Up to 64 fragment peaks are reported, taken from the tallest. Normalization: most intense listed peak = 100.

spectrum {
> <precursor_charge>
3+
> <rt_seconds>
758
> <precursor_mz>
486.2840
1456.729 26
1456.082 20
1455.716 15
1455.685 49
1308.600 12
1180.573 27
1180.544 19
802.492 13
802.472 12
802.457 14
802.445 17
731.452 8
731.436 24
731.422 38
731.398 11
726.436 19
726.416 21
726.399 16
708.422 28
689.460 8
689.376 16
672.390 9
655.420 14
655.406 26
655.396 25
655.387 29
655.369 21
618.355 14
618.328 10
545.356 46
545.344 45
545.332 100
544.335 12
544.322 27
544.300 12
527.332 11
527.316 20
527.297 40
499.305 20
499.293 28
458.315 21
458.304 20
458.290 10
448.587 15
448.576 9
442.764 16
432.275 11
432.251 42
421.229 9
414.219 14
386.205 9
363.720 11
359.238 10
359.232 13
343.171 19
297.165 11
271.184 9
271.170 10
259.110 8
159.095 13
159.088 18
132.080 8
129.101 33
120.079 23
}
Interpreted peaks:
- y3+ +ARL, 359.238
- y4+ +V, 458.304
- y5+ +S, 545.344
- y6+ +W, 731.422
- y7+ +A, 802.457
- b3+ +GER, 343.171
- b5+ +AL, 527.297
- b6+ +K, 655.387
- b7+ +A, 726.416
- b7++, 363.720
- y5-H2O+, 527.332
- b7-H2O+, 708.422
- int LKAW, 499.305
Candidate: GERALKAWSVARL
Confidence: 99%
Other possibilities: -
PTMs: none | Molecular formula: C65H109N21O17 | Precursor mass error: -0.6 ppm | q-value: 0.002 | From protein: Albumin (ALB, P02769) | Protein positions: 230-242 | Precursor neutral mass: 1455.830 Da | Order not shown by the fragments: G1-R3, A4-L5, A11-L13

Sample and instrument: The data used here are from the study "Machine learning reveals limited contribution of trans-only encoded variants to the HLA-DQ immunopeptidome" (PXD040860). Sample organism: Homo sapiens. Recorded for this sample: run type: fraction series; strain: IHW09004; material: HLA-homozygous B lymphoblastoid cells; medium: RPMI with 15% fetal bovine serum and sodium pyruvate; extract: HLA-DQ-bound peptides (SPVL3 antibody affinity eluate); fraction: RP-HPLC fraction 21. The analysis was done without digesting the sample with a protease. Note that the instrument was TripleTOF 5600.